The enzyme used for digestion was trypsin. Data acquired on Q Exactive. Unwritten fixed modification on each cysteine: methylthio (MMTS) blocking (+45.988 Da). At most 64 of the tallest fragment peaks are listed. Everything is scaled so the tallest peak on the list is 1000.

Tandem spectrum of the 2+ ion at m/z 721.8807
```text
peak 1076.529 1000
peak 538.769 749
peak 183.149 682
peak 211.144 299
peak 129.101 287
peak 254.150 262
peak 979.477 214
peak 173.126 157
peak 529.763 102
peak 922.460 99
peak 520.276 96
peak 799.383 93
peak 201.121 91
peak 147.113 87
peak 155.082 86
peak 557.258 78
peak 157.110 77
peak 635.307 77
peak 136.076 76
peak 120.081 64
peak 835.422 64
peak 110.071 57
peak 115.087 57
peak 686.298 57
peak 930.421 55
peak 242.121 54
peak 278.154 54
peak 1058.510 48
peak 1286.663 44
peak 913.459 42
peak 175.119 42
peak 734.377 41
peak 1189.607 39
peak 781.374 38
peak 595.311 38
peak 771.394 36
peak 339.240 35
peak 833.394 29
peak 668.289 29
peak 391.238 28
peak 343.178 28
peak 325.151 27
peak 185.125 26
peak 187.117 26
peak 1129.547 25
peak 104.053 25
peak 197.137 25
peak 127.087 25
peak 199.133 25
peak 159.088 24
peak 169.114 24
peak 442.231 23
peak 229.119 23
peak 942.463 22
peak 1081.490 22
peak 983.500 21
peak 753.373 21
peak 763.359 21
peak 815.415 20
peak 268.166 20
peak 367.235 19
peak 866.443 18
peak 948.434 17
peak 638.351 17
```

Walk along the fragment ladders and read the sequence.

Converting the precursor at m/z 721.8807 (2+) to neutral mass gives 1441.747 Da.

Here is the y series, read from the C-terminus and starting from water plus a proton (19.018):
y1 147.113: +128.095 = K
y2 278.154: +131.041 = M
y3 391.238: +113.084 = L/I
y4 520.276: +129.038 = E
y5 635.307: +115.031 = D
y6 734.377: +99.070 = V
y7 835.422: +101.045 = T
y8 922.460: +87.038 = S
y9 979.477: +57.017 = G
y10 1076.529: +97.052 = P
y11 1189.607: +113.078 = L/I
y12 1286.663: +97.056 = P
Delta mass, final y ion to intact peptide (MH+): 156.09 = tentatively R, or G + V, order unknown

b series, read from the N-terminus, starting from a proton (1.007):
b? 254.150: +253.143 = tentatively P + R, order unknown
b? 367.235: +113.085 = L/I

So far the sequence reads [gap 156.09]PLPGSTVDELMK, with masses in place of the unread parts. Mass does not tell L from I, so L stands for either.

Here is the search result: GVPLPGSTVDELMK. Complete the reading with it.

GV weighs 156.090, for the gap of 156.09.
Peptide mass: 1441.749 Da (calculated).

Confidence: 99%
Peak identities:
- M immonium, 104.053
- int(PG-CO), 127.087
- a2, 129.101
- y1, 147.113
- int(PG), 155.082
- int(PL-CO), 183.149
- int(PL), 211.144
- b3, 254.150
- int(LPG), 268.166
- y2, 278.154
- a4, 339.240
- b4, 367.235
- y3, 391.238
- int(PGSTV), 442.231
- y4, 520.276
- y10-H2O(2+), 529.763
- y10(2+), 538.769
- int(PGSTVD), 557.258
- y11(2+), 595.311
- y5, 635.307
- y6, 734.377
- y7, 835.422
- y8, 922.460
- y9, 979.477
- y10-H2O, 1058.510
- y10, 1076.529
- y11, 1189.607
- y12, 1286.663